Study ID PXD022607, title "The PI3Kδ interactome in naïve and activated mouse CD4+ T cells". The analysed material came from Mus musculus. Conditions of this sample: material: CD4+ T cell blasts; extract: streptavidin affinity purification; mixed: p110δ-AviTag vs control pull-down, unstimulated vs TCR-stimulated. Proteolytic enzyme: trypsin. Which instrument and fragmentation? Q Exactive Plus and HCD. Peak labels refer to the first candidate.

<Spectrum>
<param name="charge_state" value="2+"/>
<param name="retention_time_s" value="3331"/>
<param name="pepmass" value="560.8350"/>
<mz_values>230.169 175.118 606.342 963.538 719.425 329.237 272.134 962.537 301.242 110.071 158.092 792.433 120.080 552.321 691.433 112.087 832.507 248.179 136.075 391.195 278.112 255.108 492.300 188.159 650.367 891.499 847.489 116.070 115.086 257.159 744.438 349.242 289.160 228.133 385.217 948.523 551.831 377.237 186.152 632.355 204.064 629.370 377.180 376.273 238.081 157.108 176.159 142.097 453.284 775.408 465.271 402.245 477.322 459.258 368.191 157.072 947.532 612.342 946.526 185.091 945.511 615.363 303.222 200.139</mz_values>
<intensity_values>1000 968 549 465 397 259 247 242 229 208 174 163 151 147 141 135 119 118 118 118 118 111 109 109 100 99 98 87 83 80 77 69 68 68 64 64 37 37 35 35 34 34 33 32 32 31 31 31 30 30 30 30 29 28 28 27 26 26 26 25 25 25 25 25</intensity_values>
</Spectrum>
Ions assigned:
* 112.09 = Imm-R-17
* 136.08 = Imm-Y
* 157.11 = y1-18
* 158.09 = y1-17
* 175.12 = y1
* 200.14 = internal-NL-28
* 228.13 = internal-NL
* 230.17 = intact tag
* 272.13 = y2-17
* 278.11 = internal-YN
* 289.16 = y2
* 301.24 = a1
* 329.24 = b1
* 385.22 = y3-17
* 391.20 = internal-YNL
* 402.25 = y3
* 492.30 = b2
* 551.83 = precursor-18^2
* 552.32 = precursor-17^2
* 606.34 = b3
* 612.34 = y5-17
* 629.37 = y5
* 691.43 = a4
* 719.43 = b4
* 775.41 = y6-17
* 792.43 = y6
* 832.51 = b5
Proposed peptides:
  [TMT6plex]-VYNLINR 0.98
Molecular formula: C48[13C]4H86N13[15N]O13
Calculated monoisotopic mass: 1119.6603 Da
Precursor error: -4.4 ppm
Intensity explained: 66%
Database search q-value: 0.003
From protein: Traf2 and NCK-interacting protein kinase (Tnik, P83510)
Location: 1042-1048
Protein's organism: Mus musculus
Measured neutral mass: 1119.655 Da
Order not fixed by the main ion series: none